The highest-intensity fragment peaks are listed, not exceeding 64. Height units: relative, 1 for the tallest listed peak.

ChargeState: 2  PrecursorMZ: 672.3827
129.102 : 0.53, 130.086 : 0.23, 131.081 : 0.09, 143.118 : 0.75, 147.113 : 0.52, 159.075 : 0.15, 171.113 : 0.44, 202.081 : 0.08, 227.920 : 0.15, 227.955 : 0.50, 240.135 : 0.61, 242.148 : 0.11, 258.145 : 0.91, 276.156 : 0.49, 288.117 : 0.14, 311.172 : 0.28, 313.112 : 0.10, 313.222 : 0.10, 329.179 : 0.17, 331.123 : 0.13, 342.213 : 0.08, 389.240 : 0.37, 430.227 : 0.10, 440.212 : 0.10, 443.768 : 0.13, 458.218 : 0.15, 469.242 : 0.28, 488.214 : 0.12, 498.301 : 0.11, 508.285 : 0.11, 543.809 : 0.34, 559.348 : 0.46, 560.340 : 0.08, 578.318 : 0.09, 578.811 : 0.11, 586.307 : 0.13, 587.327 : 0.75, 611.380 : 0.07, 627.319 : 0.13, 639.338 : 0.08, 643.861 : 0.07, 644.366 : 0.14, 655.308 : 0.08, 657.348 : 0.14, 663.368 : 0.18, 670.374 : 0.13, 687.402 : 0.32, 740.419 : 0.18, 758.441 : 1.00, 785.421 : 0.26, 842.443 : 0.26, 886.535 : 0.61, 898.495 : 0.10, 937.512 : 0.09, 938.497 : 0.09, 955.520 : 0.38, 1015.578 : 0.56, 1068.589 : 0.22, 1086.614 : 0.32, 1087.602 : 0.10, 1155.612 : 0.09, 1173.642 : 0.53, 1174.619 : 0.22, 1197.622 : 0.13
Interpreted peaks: 147.113 y1, 276.156 y2, 389.240 y3, 559.348 y5, 687.402 y6, 758.441 y7, 886.535 y8, 443.768 y8^2+, 1015.578 y9, 508.285 y9^2+, 1086.614 y10, 543.809 y10^2+, 1173.642 y11, 587.327 y11^2+, 643.861 y12^2+, 171.113 b2, 258.145 b3, 329.179 b4, 458.218 b5, 657.348 b7, 785.421 b8, 842.443 b9, 955.520 b10, 1068.589 b11, 129.102 y1-H2O, 130.086 y1-NH3, 670.374 y6-NH3, 740.419 y7-H2O, 578.318 y11-H2O^2+, 578.811 y11-NH3^2+, 240.135 b3-H2O, 311.172 b4-H2O, 440.212 b5-H2O, 639.338 b7-H2O, 937.512 b10-H2O, 938.497 b10-NH3, 143.118 a2, 430.227 a5, 663.368 precursor-H2O^2+, 131.081 internal SA-CO, 159.075 internal SA, 288.117 internal SAE
Best candidate: GLSAEKAQGLLEK
How sure: 0.99
Competing matches: -
Modified residues: none
Intensity explained: 82%
Cleavages seen: 12 of 12
From protein: Glutathione S-transferase kappa (Gstk1, A0AAX6RII6)
Observed mass: 1342.751 Da
Cleavage: one end was not made by the enzyme
Residues whose order the peaks leave open: none

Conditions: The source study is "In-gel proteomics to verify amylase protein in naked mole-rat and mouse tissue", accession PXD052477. The study's record names Mus musculus and Heterocephalus glaber. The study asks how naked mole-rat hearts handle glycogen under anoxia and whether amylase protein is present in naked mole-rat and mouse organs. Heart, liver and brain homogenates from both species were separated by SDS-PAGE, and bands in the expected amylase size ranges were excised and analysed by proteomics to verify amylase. Enzyme used for proteolysis: trypsin. Note that the data were acquired on Orbitrap Exploris 480 with HCD fragmentation.